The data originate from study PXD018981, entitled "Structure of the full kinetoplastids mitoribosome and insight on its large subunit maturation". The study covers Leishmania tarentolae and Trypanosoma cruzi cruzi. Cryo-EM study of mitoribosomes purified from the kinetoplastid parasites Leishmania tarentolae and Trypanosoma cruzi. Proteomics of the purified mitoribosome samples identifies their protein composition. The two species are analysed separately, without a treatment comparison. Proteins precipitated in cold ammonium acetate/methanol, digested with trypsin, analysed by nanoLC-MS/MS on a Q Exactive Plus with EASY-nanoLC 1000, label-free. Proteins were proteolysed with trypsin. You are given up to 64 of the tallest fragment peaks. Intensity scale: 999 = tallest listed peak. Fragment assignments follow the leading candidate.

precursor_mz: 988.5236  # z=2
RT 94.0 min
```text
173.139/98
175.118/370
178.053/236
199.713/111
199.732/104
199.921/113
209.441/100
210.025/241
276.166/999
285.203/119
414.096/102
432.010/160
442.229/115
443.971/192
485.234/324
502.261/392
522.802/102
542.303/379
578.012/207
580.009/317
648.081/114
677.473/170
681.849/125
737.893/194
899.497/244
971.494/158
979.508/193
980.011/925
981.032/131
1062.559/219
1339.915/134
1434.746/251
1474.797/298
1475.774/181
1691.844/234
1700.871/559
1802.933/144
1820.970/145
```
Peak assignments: y1 175.118, y2 276.166, y4 502.261, y8 899.497, y9 1062.559, y12 1434.746, y14 1691.844, b2 285.203, b4 542.303, b12 1474.797, b12²⁺ 737.893, b14 1700.871, y4-NH3 485.234, p-H2O²⁺ 979.508, p-NH3²⁺ 980.011
Assignment: KRQEQMLYGINIPETR 0.90
Modified residues: none
Molecular formula: C85H142N26O26S
Precursor error: +0.9 ppm
Explained intensity: 62%
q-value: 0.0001
Order not fixed by the main ion series: K1-R2, Q3-E4, Q5-L7, G9-I12, P13-E14